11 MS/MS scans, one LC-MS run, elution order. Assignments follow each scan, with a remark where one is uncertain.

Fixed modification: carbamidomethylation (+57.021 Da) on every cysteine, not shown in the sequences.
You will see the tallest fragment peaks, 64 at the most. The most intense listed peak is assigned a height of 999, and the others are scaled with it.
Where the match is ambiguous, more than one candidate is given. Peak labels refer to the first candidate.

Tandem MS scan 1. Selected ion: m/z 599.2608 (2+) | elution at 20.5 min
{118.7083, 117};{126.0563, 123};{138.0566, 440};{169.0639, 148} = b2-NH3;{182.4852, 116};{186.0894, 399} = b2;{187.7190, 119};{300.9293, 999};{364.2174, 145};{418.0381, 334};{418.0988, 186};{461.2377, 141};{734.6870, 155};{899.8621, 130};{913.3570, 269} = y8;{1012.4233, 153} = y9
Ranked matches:
1) GQVGSQM[+15.9949]GM[+15.9949]DR, probability 60%

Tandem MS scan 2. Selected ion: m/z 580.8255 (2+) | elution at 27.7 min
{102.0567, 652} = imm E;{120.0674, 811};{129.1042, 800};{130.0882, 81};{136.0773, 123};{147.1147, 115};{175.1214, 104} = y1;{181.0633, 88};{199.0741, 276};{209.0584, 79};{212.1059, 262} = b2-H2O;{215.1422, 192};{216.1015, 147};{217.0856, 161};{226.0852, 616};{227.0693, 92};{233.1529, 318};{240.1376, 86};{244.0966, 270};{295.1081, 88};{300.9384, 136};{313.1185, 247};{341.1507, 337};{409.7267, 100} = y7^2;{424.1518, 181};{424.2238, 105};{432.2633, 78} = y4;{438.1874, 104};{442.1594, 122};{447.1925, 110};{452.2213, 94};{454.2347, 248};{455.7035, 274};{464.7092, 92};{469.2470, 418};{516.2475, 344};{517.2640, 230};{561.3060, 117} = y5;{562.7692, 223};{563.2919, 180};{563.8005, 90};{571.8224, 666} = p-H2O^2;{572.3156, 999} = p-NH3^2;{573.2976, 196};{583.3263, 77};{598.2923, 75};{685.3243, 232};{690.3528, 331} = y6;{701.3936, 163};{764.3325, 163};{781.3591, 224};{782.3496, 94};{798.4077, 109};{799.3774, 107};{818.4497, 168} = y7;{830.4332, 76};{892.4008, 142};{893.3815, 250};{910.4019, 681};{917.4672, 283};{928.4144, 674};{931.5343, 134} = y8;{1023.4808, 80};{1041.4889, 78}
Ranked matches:
1) QTLKEEVASR, probability 90%
Molecular formula: C48H85N15O18
Theoretical neutral mass: 1159.6197 Da
Precursor error: +14.4 ppm
Probably mixed in: ENSEKPNELT, charge 2, m/z 580.78; its peaks: y1 120.0674, y2 233.1529, b2 244.0966, y5 573.2976, b6 685.3243, y6 701.3936, y7 830.4332, y8 917.4672, b8 928.4144

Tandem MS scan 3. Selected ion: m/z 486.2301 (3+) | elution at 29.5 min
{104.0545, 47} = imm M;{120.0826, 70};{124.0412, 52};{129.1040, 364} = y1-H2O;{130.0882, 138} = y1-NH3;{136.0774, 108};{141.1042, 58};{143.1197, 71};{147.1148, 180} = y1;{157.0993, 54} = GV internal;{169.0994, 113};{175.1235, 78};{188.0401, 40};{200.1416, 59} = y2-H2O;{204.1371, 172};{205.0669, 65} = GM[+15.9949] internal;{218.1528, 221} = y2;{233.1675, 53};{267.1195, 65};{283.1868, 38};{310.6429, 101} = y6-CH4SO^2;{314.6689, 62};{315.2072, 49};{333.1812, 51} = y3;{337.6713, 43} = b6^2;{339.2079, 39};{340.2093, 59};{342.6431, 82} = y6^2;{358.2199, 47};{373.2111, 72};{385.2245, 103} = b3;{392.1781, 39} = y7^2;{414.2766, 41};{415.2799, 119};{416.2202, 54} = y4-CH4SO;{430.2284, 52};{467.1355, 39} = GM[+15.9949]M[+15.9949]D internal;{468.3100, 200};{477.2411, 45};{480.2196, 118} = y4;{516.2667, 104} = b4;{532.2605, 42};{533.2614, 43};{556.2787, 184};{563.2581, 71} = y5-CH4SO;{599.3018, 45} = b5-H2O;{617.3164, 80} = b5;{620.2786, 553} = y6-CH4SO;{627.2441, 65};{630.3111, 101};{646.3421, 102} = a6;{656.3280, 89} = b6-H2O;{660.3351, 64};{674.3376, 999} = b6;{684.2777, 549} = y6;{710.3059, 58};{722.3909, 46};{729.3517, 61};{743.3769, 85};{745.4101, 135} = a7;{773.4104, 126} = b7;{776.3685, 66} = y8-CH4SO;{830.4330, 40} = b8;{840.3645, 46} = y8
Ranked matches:
1) LRDMTGVGM[+15.9949]M[+15.9949]DAK, probability 99%
Molecular formula: C57H101N17O21S3
Theoretical neutral mass: 1455.6520 Da
Precursor error: +11.3 ppm

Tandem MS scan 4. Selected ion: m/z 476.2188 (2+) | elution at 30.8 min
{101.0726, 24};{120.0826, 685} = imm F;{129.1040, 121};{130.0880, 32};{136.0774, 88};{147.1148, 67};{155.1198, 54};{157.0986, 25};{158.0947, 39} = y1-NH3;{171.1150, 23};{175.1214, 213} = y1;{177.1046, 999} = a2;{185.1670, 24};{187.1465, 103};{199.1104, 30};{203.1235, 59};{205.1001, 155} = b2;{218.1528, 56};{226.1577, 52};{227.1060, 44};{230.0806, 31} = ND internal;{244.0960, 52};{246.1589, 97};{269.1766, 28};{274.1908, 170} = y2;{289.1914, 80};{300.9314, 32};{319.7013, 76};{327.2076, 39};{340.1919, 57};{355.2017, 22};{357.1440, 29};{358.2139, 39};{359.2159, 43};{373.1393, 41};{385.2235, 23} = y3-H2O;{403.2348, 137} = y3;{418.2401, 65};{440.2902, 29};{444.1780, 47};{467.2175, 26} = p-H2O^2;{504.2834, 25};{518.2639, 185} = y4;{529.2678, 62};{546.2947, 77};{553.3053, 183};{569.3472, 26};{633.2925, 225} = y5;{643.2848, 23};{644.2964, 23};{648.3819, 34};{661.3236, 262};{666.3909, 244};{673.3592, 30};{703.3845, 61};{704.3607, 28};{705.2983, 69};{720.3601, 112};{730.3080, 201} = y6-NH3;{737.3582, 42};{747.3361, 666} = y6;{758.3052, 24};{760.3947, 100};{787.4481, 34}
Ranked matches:
1) GFNDDEVR, probability 99%
Molecular formula: C39H58N12O16
Theoretical neutral mass: 950.4094 Da
Precursor error: +14.4 ppm
Probably mixed in: TPKPEIVDQEAAK, charge 3, m/z 475.93; its peaks: y1 147.1148, b2 199.1104, y2 218.1528, y3 289.1914, b3 327.2076, y5 546.2947, b5 553.3053, y6 661.3236, b6 666.3909, y7 760.3947

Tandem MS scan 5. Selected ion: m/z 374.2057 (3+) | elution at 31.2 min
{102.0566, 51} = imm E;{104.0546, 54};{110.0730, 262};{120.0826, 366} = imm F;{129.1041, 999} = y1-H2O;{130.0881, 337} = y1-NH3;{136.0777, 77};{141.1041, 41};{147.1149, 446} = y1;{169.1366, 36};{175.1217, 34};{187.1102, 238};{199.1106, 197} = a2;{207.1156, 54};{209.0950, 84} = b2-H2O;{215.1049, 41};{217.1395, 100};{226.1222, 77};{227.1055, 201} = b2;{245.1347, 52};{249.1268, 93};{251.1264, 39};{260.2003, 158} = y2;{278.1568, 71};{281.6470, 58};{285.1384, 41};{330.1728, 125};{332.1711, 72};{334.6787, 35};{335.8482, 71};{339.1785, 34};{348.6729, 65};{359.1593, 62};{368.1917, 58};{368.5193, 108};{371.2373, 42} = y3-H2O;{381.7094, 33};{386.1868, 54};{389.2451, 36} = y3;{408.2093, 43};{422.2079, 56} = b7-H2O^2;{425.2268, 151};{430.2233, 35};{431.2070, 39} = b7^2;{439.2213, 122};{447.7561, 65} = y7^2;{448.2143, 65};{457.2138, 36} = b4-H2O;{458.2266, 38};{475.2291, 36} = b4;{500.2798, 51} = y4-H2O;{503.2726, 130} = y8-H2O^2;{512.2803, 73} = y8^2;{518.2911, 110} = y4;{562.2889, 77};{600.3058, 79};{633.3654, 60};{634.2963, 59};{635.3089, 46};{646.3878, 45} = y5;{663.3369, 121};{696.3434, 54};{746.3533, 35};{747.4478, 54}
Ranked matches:
1) PEFTKEEIK, probability 99%
Molecular formula: C51H81N11O17
Theoretical neutral mass: 1119.5812 Da
Precursor error: +12.5 ppm
Probably mixed in: DKDVTHFMK, charge 3, m/z 374.19; its peaks: y2 278.1568, b3 359.1593, y3 425.2268, y4 562.2889, y5 663.3369, b6 696.3434

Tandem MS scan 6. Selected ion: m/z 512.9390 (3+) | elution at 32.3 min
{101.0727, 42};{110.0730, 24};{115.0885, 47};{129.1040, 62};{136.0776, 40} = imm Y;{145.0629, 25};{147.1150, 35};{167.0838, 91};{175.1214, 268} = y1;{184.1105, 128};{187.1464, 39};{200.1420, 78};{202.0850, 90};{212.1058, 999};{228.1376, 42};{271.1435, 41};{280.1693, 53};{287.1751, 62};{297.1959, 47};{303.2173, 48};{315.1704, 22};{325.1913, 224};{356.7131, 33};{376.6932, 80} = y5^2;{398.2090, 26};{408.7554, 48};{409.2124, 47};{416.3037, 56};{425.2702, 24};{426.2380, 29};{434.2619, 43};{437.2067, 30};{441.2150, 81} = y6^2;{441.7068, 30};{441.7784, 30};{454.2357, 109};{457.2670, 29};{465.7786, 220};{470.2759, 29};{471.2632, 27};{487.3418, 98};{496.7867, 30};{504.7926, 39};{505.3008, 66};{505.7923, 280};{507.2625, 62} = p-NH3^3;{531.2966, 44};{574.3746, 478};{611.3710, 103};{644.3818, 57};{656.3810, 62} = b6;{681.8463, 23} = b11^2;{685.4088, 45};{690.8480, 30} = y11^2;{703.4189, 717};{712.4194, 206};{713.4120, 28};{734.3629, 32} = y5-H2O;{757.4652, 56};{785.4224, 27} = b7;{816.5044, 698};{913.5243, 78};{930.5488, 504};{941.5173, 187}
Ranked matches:
1) RGLITDEERYER, probability 90%
Molecular formula: C64H105N21O23
Theoretical neutral mass: 1535.7692 Da
Precursor error: +16.9 ppm
Probably mixed in: SGGLTVSHLR, charge 2, m/z 513.80; its peaks: b2 145.0629, b3 202.0850, b4 315.1704, y3 425.2702, y5 611.3710, y6 712.4194

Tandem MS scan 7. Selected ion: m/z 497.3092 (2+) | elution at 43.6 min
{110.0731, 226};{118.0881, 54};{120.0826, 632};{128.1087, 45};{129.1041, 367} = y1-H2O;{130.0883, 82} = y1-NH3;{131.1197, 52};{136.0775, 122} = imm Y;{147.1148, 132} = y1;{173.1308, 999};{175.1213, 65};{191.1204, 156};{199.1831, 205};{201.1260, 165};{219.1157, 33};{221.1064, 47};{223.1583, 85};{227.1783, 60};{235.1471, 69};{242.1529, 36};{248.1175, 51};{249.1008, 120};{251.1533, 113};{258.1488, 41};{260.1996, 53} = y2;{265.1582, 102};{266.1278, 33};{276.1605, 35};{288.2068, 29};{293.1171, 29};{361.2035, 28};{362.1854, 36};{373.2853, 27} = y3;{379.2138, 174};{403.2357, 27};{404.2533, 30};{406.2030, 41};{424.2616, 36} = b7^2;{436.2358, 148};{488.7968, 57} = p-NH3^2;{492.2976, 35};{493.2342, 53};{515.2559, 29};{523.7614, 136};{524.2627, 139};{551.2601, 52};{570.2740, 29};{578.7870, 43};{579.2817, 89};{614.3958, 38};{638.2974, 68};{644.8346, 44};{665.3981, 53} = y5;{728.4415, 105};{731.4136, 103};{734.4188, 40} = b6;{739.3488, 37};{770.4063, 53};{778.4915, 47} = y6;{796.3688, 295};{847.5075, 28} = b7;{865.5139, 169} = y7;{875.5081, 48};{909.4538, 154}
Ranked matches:
1) KSIYEILK, probability 90%
Molecular formula: C47H80N10O13
Theoretical neutral mass: 992.5906 Da
Precursor error: +13.3 ppm
Probably mixed in: SLIQHLGTSDFNR, charge 3, m/z 496.60; its peaks: y1 175.1213, b2 201.1260, y3 436.2358, y5 638.2974, y6 739.3488, y7 796.3688, y8 909.4538

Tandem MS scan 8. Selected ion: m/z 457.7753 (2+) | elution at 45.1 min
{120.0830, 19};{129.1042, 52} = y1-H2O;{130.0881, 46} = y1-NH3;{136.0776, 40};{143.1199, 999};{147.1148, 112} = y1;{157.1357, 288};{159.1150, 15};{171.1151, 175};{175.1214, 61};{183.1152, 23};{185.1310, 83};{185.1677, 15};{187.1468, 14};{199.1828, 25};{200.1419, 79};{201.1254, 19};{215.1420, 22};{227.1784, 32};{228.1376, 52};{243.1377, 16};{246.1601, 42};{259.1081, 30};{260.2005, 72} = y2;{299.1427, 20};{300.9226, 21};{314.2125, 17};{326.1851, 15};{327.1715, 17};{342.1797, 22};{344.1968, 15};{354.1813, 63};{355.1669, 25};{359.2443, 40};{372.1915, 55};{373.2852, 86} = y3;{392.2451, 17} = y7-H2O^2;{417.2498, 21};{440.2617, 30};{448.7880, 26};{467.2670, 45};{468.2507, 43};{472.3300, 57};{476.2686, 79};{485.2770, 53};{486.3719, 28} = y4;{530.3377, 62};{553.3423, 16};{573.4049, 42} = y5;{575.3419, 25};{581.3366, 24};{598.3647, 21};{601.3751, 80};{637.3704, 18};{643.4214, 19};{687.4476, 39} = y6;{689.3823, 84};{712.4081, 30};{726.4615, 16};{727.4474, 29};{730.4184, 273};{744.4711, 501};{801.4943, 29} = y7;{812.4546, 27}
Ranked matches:
1) [+42.0106]-ANNSLILK, probability 90%
Molecular formula: C40H71N11O13
Theoretical neutral mass: 913.5233 Da
Precursor error: +13.9 ppm

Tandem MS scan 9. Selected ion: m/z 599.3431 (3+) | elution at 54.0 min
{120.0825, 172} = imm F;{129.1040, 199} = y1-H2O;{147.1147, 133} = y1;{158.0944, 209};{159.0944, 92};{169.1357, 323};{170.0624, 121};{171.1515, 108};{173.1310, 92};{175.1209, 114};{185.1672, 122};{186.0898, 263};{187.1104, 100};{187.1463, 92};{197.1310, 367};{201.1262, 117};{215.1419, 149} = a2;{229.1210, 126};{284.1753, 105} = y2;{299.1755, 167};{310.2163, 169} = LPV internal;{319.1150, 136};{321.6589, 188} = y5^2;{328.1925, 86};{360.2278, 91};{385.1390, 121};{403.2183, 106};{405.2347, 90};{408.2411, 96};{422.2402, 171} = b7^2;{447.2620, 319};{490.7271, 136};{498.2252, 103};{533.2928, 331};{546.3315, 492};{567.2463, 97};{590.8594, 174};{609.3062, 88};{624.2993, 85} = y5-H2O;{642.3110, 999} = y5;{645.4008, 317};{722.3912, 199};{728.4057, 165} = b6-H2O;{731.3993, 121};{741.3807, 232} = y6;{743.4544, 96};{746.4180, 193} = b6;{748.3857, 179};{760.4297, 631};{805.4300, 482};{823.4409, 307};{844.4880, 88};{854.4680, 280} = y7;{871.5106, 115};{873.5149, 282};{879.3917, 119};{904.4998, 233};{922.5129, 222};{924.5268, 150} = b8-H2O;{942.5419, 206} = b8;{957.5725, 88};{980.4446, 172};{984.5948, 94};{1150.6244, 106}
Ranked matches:
1) ELKDFLPVIVPCTHK, probability 90%
Molecular formula: C83H134N20O22S
Theoretical neutral mass: 1794.9702 Da
Precursor error: +20.7 ppm
Probably mixed in: VVTHDGITVLDVVSNVK, charge 3, m/z 599.01; its peaks: y3 360.2278, y4 447.2620, y5 546.3315, b6 609.3062, y6 645.4008, b7 722.3912, y7 760.4297, b8 823.4409, y8 873.5149, b9 922.5129, b11 1150.6244

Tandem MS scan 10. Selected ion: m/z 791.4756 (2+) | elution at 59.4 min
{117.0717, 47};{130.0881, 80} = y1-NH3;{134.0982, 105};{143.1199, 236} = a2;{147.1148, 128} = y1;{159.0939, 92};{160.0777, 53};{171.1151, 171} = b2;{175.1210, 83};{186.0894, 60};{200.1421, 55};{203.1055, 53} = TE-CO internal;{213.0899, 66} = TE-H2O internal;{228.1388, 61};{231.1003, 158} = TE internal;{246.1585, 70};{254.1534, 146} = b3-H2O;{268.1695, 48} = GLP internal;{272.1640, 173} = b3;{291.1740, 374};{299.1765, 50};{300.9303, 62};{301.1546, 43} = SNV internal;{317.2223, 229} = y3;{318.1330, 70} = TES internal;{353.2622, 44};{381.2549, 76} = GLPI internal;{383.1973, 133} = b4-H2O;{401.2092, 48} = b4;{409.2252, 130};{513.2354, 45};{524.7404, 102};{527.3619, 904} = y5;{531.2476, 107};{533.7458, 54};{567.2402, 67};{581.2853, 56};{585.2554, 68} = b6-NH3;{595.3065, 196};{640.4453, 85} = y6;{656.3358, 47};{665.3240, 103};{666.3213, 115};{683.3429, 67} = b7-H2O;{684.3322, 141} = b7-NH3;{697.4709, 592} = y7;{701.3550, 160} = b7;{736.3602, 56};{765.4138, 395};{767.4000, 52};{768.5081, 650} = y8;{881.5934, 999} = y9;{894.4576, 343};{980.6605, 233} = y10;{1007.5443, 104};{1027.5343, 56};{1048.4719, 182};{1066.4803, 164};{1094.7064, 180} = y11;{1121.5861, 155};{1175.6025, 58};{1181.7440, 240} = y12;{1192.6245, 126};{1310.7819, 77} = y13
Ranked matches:
1) GITESNVLAGLPIGIK, probability 99%
Molecular formula: C71H124N18O22
Theoretical neutral mass: 1580.9138 Da
Precursor error: +14.5 ppm
Probably mixed in: NGWGHIAADGSIANLEGLWYAR, charge 3, m/z 791.07; its peaks: y1 175.1210, y2 246.1585, y3 409.2252, y4 595.3065, b6 665.3240, b7 736.3602, y6 765.4138, y7 894.4576, y8 1007.5443, b11 1066.4803, y9 1121.5861, y10 1192.6245

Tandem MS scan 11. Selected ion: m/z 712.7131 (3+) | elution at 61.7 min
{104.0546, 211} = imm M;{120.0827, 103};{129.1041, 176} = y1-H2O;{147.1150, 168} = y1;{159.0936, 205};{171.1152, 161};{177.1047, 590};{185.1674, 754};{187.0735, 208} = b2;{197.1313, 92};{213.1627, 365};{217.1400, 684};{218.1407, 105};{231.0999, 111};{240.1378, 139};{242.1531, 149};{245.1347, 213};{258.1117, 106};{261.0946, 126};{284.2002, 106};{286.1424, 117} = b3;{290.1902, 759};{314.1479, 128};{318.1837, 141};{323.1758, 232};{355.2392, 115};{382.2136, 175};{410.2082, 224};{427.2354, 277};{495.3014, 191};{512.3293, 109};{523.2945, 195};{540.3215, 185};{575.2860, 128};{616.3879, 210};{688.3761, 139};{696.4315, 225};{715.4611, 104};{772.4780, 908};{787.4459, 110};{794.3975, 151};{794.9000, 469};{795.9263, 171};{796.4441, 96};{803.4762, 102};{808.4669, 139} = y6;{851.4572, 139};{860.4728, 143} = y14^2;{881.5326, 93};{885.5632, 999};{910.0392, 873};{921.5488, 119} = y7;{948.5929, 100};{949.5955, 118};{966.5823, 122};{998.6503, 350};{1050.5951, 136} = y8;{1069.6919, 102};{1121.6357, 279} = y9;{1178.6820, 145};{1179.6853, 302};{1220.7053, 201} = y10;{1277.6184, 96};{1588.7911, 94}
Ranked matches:
1) EGVMEQEIVAEIEYQLKK, probability 90%
Molecular formula: C94H154N22O32S
Theoretical neutral mass: 2135.0820 Da
Precursor error: +16.6 ppm
Probably mixed in: LGANAILGVSIAVAR, charge 2, m/z 712.94; its peaks: b2 171.1152, b3 242.1531, b5 427.2354, b6 540.3215, y6 616.3879, y8 772.4780, y9 885.5632, y10 998.6503, y11 1069.6919

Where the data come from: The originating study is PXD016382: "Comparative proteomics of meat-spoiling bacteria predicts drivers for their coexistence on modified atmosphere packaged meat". The protease used was trypsin. Instrument: Q Exactive HF-X; fragmentation: HCD.